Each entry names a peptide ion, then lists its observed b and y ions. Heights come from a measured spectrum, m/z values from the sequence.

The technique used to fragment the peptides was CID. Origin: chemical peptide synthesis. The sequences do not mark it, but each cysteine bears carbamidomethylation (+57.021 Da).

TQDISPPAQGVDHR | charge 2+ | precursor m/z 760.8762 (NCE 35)
mz = 230.114 intensity = 5 ann = b2
mz = 312.178 intensity = 27 ann = y2
mz = 345.140 intensity = 22 ann = b3
mz = 427.205 intensity = 3 ann = y3
mz = 440.225 intensity = 2 ann = y8^2
mz = 458.225 intensity = 10 ann = b4
mz = 488.752 intensity = 33 ann = y9^2
mz = 526.273 intensity = 2 ann = y4
mz = 532.268 intensity = 6 ann = y10^2
mz = 545.257 intensity = 15 ann = b5
mz = 583.295 intensity = 9 ann = y5
mz = 642.309 intensity = 3 ann = b6
mz = 646.323 intensity = 9 ann = y12^2
mz = 673.820 intensity = 4 ann = b13^2
mz = 710.352 intensity = 2 ann = y13^2
mz = 711.353 intensity = 7 ann = y6
mz = 739.362 intensity = 7 ann = b7
mz = 782.390 intensity = 3 ann = y7
mz = 810.399 intensity = 3 ann = b8
mz = 879.443 intensity = 9 ann = y8
mz = 938.458 intensity = 4 ann = b9
mz = 976.496 intensity = 100 ann = y9
mz = 995.479 intensity = 1 ann = b10
mz = 1063.528 intensity = 57 ann = y10
mz = 1094.548 intensity = 4 ann = b11
mz = 1176.612 intensity = 3 ann = y11
mz = 1209.575 intensity = 4 ann = b12
mz = 1291.639 intensity = 6 ann = y12
mz = 1346.634 intensity = 4 ann = b13
mz = 1419.698 intensity = 1 ann = y13

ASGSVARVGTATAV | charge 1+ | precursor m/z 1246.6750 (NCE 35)
mz = 361.208 intensity = 6 ann = y4
mz = 402.198 intensity = 3 ann = b5
mz = 473.235 intensity = 11 ann = b6
mz = 629.337 intensity = 50 ann = b7
mz = 728.405 intensity = 5 ann = b8
mz = 774.447 intensity = 10 ann = y8
mz = 785.426 intensity = 5 ann = b9
mz = 845.484 intensity = 43 ann = y9
mz = 886.474 intensity = 40 ann = b10
mz = 944.552 intensity = 15 ann = y10
mz = 957.511 intensity = 15 ann = b11
mz = 1031.584 intensity = 11 ann = y11
mz = 1058.559 intensity = 35 ann = b12
mz = 1088.606 intensity = 75 ann = y12
mz = 1129.596 intensity = 100 ann = b13
mz = 1175.638 intensity = 15 ann = y13

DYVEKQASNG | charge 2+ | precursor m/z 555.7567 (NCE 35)
mz = 190.082 intensity = 14 ann = y2
mz = 277.114 intensity = 26 ann = y3
mz = 279.098 intensity = 65 ann = b2
mz = 302.656 intensity = 1 ann = y6^2
mz = 318.155 intensity = 1 ann = b5^2
mz = 348.151 intensity = 8 ann = y4
mz = 367.177 intensity = 1 ann = y7^2
mz = 378.166 intensity = 34 ann = b3
mz = 382.185 intensity = 2 ann = b6^2
mz = 417.703 intensity = 39 ann = b7^2
mz = 461.219 intensity = 5 ann = b8^2
mz = 476.210 intensity = 10 ann = y5
mz = 498.243 intensity = 5 ann = y9^2
mz = 507.209 intensity = 22 ann = b4
mz = 604.305 intensity = 16 ann = y6
mz = 635.304 intensity = 4 ann = b5
mz = 733.348 intensity = 25 ann = y7
mz = 763.362 intensity = 3 ann = b6
mz = 832.416 intensity = 16 ann = y8
mz = 834.399 intensity = 100 ann = b7
mz = 921.431 intensity = 7 ann = b8
mz = 995.479 intensity = 1 ann = y9

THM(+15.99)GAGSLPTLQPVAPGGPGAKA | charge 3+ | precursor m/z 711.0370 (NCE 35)
mz = 218.150 intensity = 1 ann = y2
mz = 222.089 intensity = 1 ann = b4^2
mz = 222.134 intensity = 1 ann = y5^2
mz = 239.114 intensity = 1 ann = b2
mz = 250.645 intensity = 1 ann = y6^2
mz = 257.608 intensity = 1 ann = b5^2
mz = 279.156 intensity = 1 ann = y7^2
mz = 286.118 intensity = 1 ann = b6^2
mz = 289.187 intensity = 1 ann = y3
mz = 327.682 intensity = 4 ann = y8^2
mz = 346.208 intensity = 1 ann = y4
mz = 363.201 intensity = 1 ann = y9^2
mz = 386.149 intensity = 1 ann = b3
mz = 386.176 intensity = 1 ann = b8^2
mz = 434.703 intensity = 1 ann = b9^2
mz = 443.171 intensity = 3 ann = b4
mz = 443.261 intensity = 3 ann = y5
mz = 461.261 intensity = 34 ann = y11^2
mz = 485.227 intensity = 3 ann = b10^2
mz = 500.283 intensity = 2 ann = y6
mz = 514.208 intensity = 1 ann = b5
mz = 525.291 intensity = 7 ann = y12^2
mz = 541.769 intensity = 10 ann = b11^2
mz = 557.304 intensity = 2 ann = y7
mz = 581.833 intensity = 3 ann = y13^2
mz = 605.798 intensity = 47 ann = b12^2
mz = 654.324 intensity = 33 ann = b13^2
mz = 654.357 intensity = 33 ann = y8
mz = 658.261 intensity = 5 ann = b7
mz = 680.883 intensity = 17 ann = y15^2
mz = 703.858 intensity = 2 ann = b14^2
mz = 725.394 intensity = 16 ann = y9
mz = 739.377 intensity = 19 ann = b15^2
mz = 771.345 intensity = 16 ann = b8
mz = 787.903 intensity = 1 ann = b16^2
mz = 809.452 intensity = 1 ann = y18^2
mz = 824.462 intensity = 5 ann = y10
mz = 844.925 intensity = 2 ann = b18^2
mz = 844.970 intensity = 2 ann = y19^2
mz = 868.398 intensity = 1 ann = b9
mz = 873.481 intensity = 1 ann = y20^2
mz = 893.451 intensity = 1 ann = b19^2
mz = 921.515 intensity = 100 ann = y11
mz = 921.962 intensity = 100 ann = b20^2
mz = 946.999 intensity = 1 ann = y21^2
mz = 969.446 intensity = 5 ann = b10
mz = 1015.528 intensity = 1 ann = y22^2
mz = 1021.528 intensity = 1 ann = b22^2
mz = 1049.574 intensity = 11 ann = y12
mz = 1082.530 intensity = 8 ann = b11
mz = 1162.658 intensity = 1 ann = y13
mz = 1210.589 intensity = 19 ann = b12
mz = 1263.706 intensity = 1 ann = y14
mz = 1307.641 intensity = 1 ann = b13
mz = 1406.710 intensity = 1 ann = b14
mz = 1477.747 intensity = 1 ann = b15

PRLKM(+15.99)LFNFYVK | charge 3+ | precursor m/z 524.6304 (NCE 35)
mz = 147.113 intensity = 1 ann = y1
mz = 184.126 intensity = 1 ann = b3^2
mz = 205.126 intensity = 1 ann = y3^2
mz = 246.181 intensity = 16 ann = y2
mz = 248.174 intensity = 8 ann = b4^2
mz = 254.161 intensity = 21 ann = b2
mz = 321.691 intensity = 17 ann = b5^2
mz = 367.245 intensity = 8 ann = b3
mz = 378.233 intensity = 43 ann = b6^2
mz = 409.216 intensity = 26 ann = y6^2
mz = 409.245 intensity = 26 ann = y3
mz = 451.768 intensity = 57 ann = b7^2
mz = 465.758 intensity = 9 ann = y7^2
mz = 495.340 intensity = 91 ann = b4
mz = 508.789 intensity = 25 ann = b8^2
mz = 539.276 intensity = 9 ann = y8^2
mz = 556.313 intensity = 31 ann = y4
mz = 582.323 intensity = 48 ann = b9^2
mz = 603.323 intensity = 4 ann = y9^2
mz = 642.376 intensity = 24 ann = b5
mz = 659.865 intensity = 12 ann = y10^2
mz = 663.855 intensity = 39 ann = b10^2
mz = 670.356 intensity = 100 ann = y5
mz = 713.389 intensity = 53 ann = b11^2
mz = 755.460 intensity = 8 ann = b6
mz = 817.424 intensity = 64 ann = y6
mz = 902.528 intensity = 11 ann = b7
mz = 930.508 intensity = 29 ann = y7
mz = 1016.571 intensity = 4 ann = b8
mz = 1077.544 intensity = 2 ann = y8
mz = 1163.639 intensity = 1 ann = b9
mz = 1205.639 intensity = 1 ann = y9
mz = 1318.723 intensity = 1 ann = y10

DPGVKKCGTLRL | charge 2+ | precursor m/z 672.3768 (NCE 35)
mz = 213.087 intensity = 1 ann = b2
mz = 270.108 intensity = 5 ann = b3
mz = 288.203 intensity = 1 ann = y2
mz = 313.187 intensity = 3 ann = b6^2
mz = 360.197 intensity = 1 ann = y6^2
mz = 369.177 intensity = 2 ann = b4
mz = 393.202 intensity = 1 ann = b7^2
mz = 401.287 intensity = 1 ann = y3
mz = 421.713 intensity = 1 ann = b8^2
mz = 424.245 intensity = 1 ann = y7^2
mz = 472.237 intensity = 1 ann = b9^2
mz = 488.292 intensity = 11 ann = y8^2
mz = 497.272 intensity = 2 ann = b5
mz = 502.335 intensity = 19 ann = y4
mz = 528.779 intensity = 1 ann = b10^2
mz = 559.356 intensity = 5 ann = y5
mz = 566.337 intensity = 3 ann = y10^2
mz = 606.830 intensity = 79 ann = b11^2
mz = 614.863 intensity = 100 ann = y11^2
mz = 625.367 intensity = 1 ann = b6
mz = 719.387 intensity = 1 ann = y6
mz = 785.397 intensity = 1 ann = b7
mz = 842.419 intensity = 23 ann = b8
mz = 847.482 intensity = 1 ann = y7
mz = 943.467 intensity = 8 ann = b9
mz = 975.577 intensity = 1 ann = y8
mz = 1056.551 intensity = 1 ann = b10
mz = 1074.645 intensity = 3 ann = y9
mz = 1131.667 intensity = 1 ann = y10
mz = 1212.652 intensity = 1 ann = b11
mz = 1228.719 intensity = 1 ann = y11

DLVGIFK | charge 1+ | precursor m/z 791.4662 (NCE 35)
mz = 229.118 intensity = 4 ann = b2
mz = 294.181 intensity = 44 ann = y2
mz = 328.187 intensity = 14 ann = b3
mz = 385.208 intensity = 72 ann = b4
mz = 407.265 intensity = 11 ann = y3
mz = 464.287 intensity = 63 ann = y4
mz = 498.292 intensity = 51 ann = b5
mz = 563.355 intensity = 50 ann = y5
mz = 645.361 intensity = 36 ann = b6
mz = 676.439 intensity = 100 ann = y6

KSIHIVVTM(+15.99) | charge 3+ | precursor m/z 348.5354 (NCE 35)
mz = 165.113 intensity = 1 ann = b3^2
mz = 166.053 intensity = 44 ann = y1
mz = 216.134 intensity = 1 ann = b2
mz = 233.642 intensity = 3 ann = b4^2
mz = 267.101 intensity = 11 ann = y2
mz = 290.184 intensity = 5 ann = b5^2
mz = 329.218 intensity = 1 ann = b3
mz = 339.719 intensity = 36 ann = b6^2
mz = 366.169 intensity = 2 ann = y3
mz = 389.253 intensity = 42 ann = b7^2
mz = 439.777 intensity = 100 ann = b8^2
mz = 458.252 intensity = 4 ann = y8^2
mz = 465.238 intensity = 12 ann = y4
mz = 466.277 intensity = 9 ann = b4
mz = 578.322 intensity = 1 ann = y5
mz = 579.361 intensity = 1 ann = b5
mz = 678.430 intensity = 2 ann = b6
mz = 715.381 intensity = 1 ann = y6
mz = 777.498 intensity = 1 ann = b7

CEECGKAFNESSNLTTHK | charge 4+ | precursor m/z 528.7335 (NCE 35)
mz = 193.113 intensity = 1 ann = y3^2
mz = 200.455 intensity = 4 ann = y5^3
mz = 243.637 intensity = 6 ann = y4^2
mz = 284.172 intensity = 10 ann = y2
mz = 290.081 intensity = 25 ann = b2
mz = 296.491 intensity = 2 ann = y8^3
mz = 300.179 intensity = 13 ann = y5^2
mz = 339.505 intensity = 7 ann = y9^3
mz = 357.201 intensity = 17 ann = y6^2
mz = 377.519 intensity = 5 ann = y10^3
mz = 382.639 intensity = 10 ann = b6^2
mz = 385.219 intensity = 21 ann = y3
mz = 400.717 intensity = 26 ann = y7^2
mz = 418.157 intensity = 8 ann = b7^2
mz = 419.123 intensity = 20 ann = b3
mz = 426.542 intensity = 34 ann = y11^3
mz = 444.233 intensity = 38 ann = y8^2
mz = 450.221 intensity = 9 ann = y12^3
mz = 486.267 intensity = 100 ann = y4
mz = 491.691 intensity = 23 ann = b8^2
mz = 492.920 intensity = 25 ann = y13^3
mz = 508.754 intensity = 36 ann = y9^2
mz = 511.927 intensity = 42 ann = y14^3
mz = 548.713 intensity = 26 ann = b9^2
mz = 565.270 intensity = 23 ann = y15^3
mz = 565.775 intensity = 40 ann = y10^2
mz = 579.154 intensity = 10 ann = b4
mz = 599.351 intensity = 43 ann = y5
mz = 608.284 intensity = 82 ann = y16^3
mz = 613.234 intensity = 57 ann = b10^2
mz = 636.175 intensity = 8 ann = b5
mz = 639.310 intensity = 37 ann = y11^2
mz = 651.299 intensity = 18 ann = y17^3
mz = 655.940 intensity = 30 ann = b17^3
mz = 656.750 intensity = 27 ann = b11^2
mz = 674.828 intensity = 20 ann = y12^2
mz = 700.266 intensity = 22 ann = b12^2
mz = 713.394 intensity = 41 ann = y6
mz = 757.288 intensity = 36 ann = b13^2
mz = 764.270 intensity = 9 ann = b6
mz = 767.386 intensity = 6 ann = y14^2
mz = 800.426 intensity = 33 ann = y7
mz = 813.830 intensity = 6 ann = b14^2
mz = 835.307 intensity = 5 ann = b7
mz = 847.402 intensity = 6 ann = y15^2
mz = 864.354 intensity = 1 ann = b15^2
mz = 887.458 intensity = 14 ann = y8
mz = 914.877 intensity = 1 ann = b16^2
mz = 982.376 intensity = 5 ann = b8
mz = 983.407 intensity = 2 ann = b17^2
mz = 1016.501 intensity = 1 ann = y9

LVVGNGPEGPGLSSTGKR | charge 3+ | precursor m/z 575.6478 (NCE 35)
mz = 175.119 intensity = 1 ann = y1
mz = 213.160 intensity = 7 ann = b2
mz = 231.145 intensity = 1 ann = y4^2
mz = 303.214 intensity = 1 ann = y2
mz = 312.228 intensity = 2 ann = b3
mz = 318.177 intensity = 1 ann = y6^2
mz = 360.235 intensity = 1 ann = y3
mz = 369.250 intensity = 1 ann = b4
mz = 374.719 intensity = 1 ann = y7^2
mz = 403.230 intensity = 1 ann = y8^2
mz = 451.756 intensity = 1 ann = y9^2
mz = 461.283 intensity = 1 ann = y4
mz = 480.267 intensity = 2 ann = y10^2
mz = 483.293 intensity = 1 ann = b5
mz = 540.314 intensity = 1 ann = b6
mz = 544.788 intensity = 1 ann = y11^2
mz = 548.315 intensity = 1 ann = y5
mz = 593.315 intensity = 7 ann = y12^2
mz = 621.826 intensity = 8 ann = y13^2
mz = 635.347 intensity = 1 ann = y6
mz = 637.367 intensity = 1 ann = b7
mz = 678.847 intensity = 6 ann = y14^2
mz = 707.358 intensity = 14 ann = y15^2
mz = 748.431 intensity = 5 ann = y7
mz = 756.892 intensity = 100 ann = y16^2
mz = 766.409 intensity = 1 ann = b8
mz = 775.912 intensity = 1 ann = b17^2
mz = 805.453 intensity = 1 ann = y8
mz = 806.426 intensity = 2 ann = y17^2
mz = 823.431 intensity = 1 ann = b9
mz = 902.505 intensity = 1 ann = y9
mz = 920.484 intensity = 1 ann = b10
mz = 959.527 intensity = 1 ann = y10
mz = 977.505 intensity = 1 ann = b11
mz = 1088.569 intensity = 1 ann = y11
mz = 1090.589 intensity = 1 ann = b12
mz = 1242.644 intensity = 1 ann = y13
mz = 1356.687 intensity = 1 ann = y14

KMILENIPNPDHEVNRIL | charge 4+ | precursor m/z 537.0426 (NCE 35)
mz = 187.117 intensity = 1 ann = b3^2
mz = 201.147 intensity = 1 ann = y3^2
mz = 245.186 intensity = 1 ann = y2
mz = 258.169 intensity = 1 ann = y4^2
mz = 260.143 intensity = 1 ann = b2
mz = 294.171 intensity = 1 ann = y7^3
mz = 308.180 intensity = 1 ann = b5^2
mz = 332.514 intensity = 1 ann = y8^3
mz = 364.865 intensity = 1 ann = y9^3
mz = 365.202 intensity = 2 ann = b6^2
mz = 372.224 intensity = 1 ann = y6^2
mz = 373.227 intensity = 1 ann = b3
mz = 401.287 intensity = 1 ann = y3
mz = 421.744 intensity = 16 ann = b7^2
mz = 435.230 intensity = 47 ann = y11^3
mz = 440.754 intensity = 1 ann = y7^2
mz = 468.243 intensity = 1 ann = b12^3
mz = 470.270 intensity = 2 ann = b8^2
mz = 472.925 intensity = 2 ann = y12^3
mz = 486.311 intensity = 3 ann = b4
mz = 498.267 intensity = 2 ann = y8^2
mz = 511.257 intensity = 2 ann = b13^3
mz = 515.330 intensity = 2 ann = y4
mz = 544.280 intensity = 1 ann = b14^3
mz = 546.793 intensity = 3 ann = y9^2
mz = 582.294 intensity = 1 ann = b15^3
mz = 591.648 intensity = 1 ann = y15^3
mz = 603.815 intensity = 2 ann = y10^2
mz = 614.398 intensity = 1 ann = y5
mz = 615.353 intensity = 2 ann = b5
mz = 629.343 intensity = 1 ann = y16^3
mz = 633.332 intensity = 1 ann = b11^2
mz = 634.328 intensity = 4 ann = b16^3
mz = 652.341 intensity = 100 ann = y11^2
mz = 672.023 intensity = 10 ann = b17^3
mz = 708.883 intensity = 1 ann = y12^2
mz = 729.396 intensity = 16 ann = b6
mz = 743.441 intensity = 1 ann = y6
mz = 765.905 intensity = 1 ann = y13^2
mz = 766.382 intensity = 1 ann = b13^2
mz = 830.426 intensity = 1 ann = y14^2
mz = 842.480 intensity = 9 ann = b7
mz = 880.500 intensity = 1 ann = y7
mz = 939.533 intensity = 1 ann = b8
mz = 943.510 intensity = 1 ann = y16^2
mz = 995.527 intensity = 1 ann = y8
mz = 1053.576 intensity = 1 ann = b9
mz = 1092.580 intensity = 1 ann = y9

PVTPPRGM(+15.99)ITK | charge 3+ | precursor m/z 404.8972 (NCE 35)
mz = 124.584 intensity = 1 ann = y2^2
mz = 147.113 intensity = 3 ann = y1
mz = 181.126 intensity = 1 ann = y3^2
mz = 197.128 intensity = 13 ann = b2
mz = 248.160 intensity = 2 ann = y2
mz = 283.154 intensity = 1 ann = y5^2
mz = 298.176 intensity = 7 ann = b3
mz = 353.206 intensity = 2 ann = b7^2
mz = 361.205 intensity = 3 ann = y6^2
mz = 361.245 intensity = 3 ann = y3
mz = 395.229 intensity = 12 ann = b4
mz = 409.731 intensity = 1 ann = y7^2
mz = 426.723 intensity = 7 ann = b8^2
mz = 458.258 intensity = 31 ann = y8^2
mz = 483.266 intensity = 4 ann = b9^2
mz = 492.282 intensity = 5 ann = b5
mz = 508.781 intensity = 100 ann = y9^2
mz = 533.789 intensity = 4 ann = b10^2
mz = 558.316 intensity = 35 ann = y10^2
mz = 565.301 intensity = 1 ann = y5
mz = 648.383 intensity = 1 ann = b6
mz = 705.404 intensity = 1 ann = b7
mz = 721.403 intensity = 1 ann = y6
mz = 818.455 intensity = 1 ann = y7
mz = 852.440 intensity = 1 ann = b8
mz = 915.508 intensity = 1 ann = y8
mz = 965.524 intensity = 1 ann = b9